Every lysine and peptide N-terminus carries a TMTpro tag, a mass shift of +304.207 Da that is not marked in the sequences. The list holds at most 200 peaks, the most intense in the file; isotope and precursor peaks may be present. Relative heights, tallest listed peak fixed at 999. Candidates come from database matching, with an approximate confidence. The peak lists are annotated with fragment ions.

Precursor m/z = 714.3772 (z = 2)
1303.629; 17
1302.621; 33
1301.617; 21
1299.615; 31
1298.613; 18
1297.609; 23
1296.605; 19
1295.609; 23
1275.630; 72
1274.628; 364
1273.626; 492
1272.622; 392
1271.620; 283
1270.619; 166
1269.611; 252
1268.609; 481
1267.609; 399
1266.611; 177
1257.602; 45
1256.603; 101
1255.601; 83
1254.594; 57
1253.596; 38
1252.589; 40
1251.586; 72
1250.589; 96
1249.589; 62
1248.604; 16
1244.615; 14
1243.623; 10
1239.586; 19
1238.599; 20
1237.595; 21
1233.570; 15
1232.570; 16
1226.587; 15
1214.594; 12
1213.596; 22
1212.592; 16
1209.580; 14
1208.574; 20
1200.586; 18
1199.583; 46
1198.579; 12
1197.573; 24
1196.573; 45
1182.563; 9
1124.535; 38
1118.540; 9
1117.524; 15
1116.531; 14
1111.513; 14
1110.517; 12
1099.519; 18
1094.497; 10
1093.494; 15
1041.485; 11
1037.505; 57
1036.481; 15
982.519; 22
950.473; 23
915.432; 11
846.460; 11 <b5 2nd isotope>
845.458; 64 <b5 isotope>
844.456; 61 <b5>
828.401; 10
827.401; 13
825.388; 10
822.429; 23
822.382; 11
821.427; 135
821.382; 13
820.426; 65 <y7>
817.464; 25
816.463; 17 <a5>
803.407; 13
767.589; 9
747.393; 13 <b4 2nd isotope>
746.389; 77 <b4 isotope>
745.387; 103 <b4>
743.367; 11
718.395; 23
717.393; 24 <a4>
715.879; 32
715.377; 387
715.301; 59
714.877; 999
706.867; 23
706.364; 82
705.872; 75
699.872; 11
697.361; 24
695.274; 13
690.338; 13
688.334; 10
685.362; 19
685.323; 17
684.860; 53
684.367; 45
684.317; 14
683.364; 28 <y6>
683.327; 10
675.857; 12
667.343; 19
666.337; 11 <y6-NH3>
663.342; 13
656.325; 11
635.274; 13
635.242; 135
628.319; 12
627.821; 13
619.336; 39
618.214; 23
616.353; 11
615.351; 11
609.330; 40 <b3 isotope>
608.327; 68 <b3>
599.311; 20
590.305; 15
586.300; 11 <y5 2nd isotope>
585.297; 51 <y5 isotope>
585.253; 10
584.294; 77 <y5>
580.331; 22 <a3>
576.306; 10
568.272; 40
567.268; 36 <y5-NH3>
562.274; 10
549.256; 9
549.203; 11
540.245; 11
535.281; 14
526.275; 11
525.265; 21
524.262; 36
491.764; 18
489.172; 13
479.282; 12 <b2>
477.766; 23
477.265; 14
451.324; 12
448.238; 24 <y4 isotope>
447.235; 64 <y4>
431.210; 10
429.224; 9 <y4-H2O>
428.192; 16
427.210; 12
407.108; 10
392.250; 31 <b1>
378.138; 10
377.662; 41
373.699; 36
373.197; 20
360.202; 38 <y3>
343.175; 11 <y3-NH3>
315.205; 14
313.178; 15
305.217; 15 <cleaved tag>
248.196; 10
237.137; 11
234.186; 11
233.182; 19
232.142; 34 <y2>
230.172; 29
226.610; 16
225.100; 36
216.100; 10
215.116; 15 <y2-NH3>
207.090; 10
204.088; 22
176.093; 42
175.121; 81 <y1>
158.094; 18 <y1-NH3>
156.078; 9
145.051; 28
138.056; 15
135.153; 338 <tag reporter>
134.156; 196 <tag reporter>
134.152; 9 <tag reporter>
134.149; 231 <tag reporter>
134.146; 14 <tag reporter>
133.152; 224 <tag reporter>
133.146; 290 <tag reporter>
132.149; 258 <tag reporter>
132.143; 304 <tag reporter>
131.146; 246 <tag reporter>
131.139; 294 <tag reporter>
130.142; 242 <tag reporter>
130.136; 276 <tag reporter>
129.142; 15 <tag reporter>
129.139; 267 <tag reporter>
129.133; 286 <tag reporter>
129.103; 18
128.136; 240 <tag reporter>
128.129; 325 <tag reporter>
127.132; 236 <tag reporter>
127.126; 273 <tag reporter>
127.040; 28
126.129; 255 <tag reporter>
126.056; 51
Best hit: SSEHVHSQGR
Probability correct: 90%
Modifications: only the fixed ones; Formula: C52[13C]7H95N19[15N]2O20; Theoretical neutral mass: 1426.7238 Da; Explained intensity: 43%; Bond coverage: 9 of 9; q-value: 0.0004; Taxon: Mus musculus; Neutral mass: 1426.740 Da

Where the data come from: Sample: Mus musculus. The study examines how protein solubility changes in mouse neocortex during aging, profiling the insoluble proteome (insolubilome) as a readout of proteostasis. Neocortex tissue fractions from mice of different ages were labelled with 18-plex TMT, pooled and fractionated, so every run contains all conditions. Conditions of this sample: run type: fraction series; material: neocortex; fraction: basic pH fraction 30. Digestion of the proteins employed trypsin. The spectra come from Orbitrap Exploris 480, and fragmentation was by HCD.